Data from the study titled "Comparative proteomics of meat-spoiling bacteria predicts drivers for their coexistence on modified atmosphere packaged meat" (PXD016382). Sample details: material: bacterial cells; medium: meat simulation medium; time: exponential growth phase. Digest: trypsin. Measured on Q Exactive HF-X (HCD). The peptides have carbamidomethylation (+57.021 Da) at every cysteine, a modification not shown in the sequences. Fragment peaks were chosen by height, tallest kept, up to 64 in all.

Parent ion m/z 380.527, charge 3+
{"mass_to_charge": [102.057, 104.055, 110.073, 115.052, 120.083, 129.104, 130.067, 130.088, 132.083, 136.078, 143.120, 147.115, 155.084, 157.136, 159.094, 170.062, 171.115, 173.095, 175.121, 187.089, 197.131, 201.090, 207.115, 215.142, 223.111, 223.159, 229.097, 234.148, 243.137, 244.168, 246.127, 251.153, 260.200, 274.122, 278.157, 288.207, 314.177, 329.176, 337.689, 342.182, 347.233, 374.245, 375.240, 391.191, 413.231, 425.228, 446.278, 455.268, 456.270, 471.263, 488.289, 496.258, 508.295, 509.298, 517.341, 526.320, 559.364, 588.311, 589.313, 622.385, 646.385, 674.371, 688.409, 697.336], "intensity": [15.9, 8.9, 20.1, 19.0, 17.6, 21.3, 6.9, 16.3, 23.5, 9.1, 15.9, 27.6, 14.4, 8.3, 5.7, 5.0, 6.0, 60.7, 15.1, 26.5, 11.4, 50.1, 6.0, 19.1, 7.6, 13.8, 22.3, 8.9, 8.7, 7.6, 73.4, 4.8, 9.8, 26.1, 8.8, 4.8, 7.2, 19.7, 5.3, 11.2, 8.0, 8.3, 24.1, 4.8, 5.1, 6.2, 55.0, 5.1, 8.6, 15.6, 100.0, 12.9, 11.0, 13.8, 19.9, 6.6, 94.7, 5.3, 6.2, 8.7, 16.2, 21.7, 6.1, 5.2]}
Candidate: ELRDSNFMK, high
Calculated monoisotopic mass: 1138.5441 Da
Intensity explained: 13%
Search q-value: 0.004
Protein match: Large ribosomal subunit protein uL14 (rplN, A0AAW9K0R5)
Protein's organism: Carnobacterium maltaromaticum
Neutral mass: 1138.559 Da
Residues whose order the peaks leave open: E1-L2, R3-N6
Assignments:
147.115  y1
278.157  y2
425.228  y3
243.137  b2
130.088  y1-NH3
496.258  b4-H2O
697.336  b6-H2O
102.057  a1
215.142  a2
104.055  M immonium
120.083  F immonium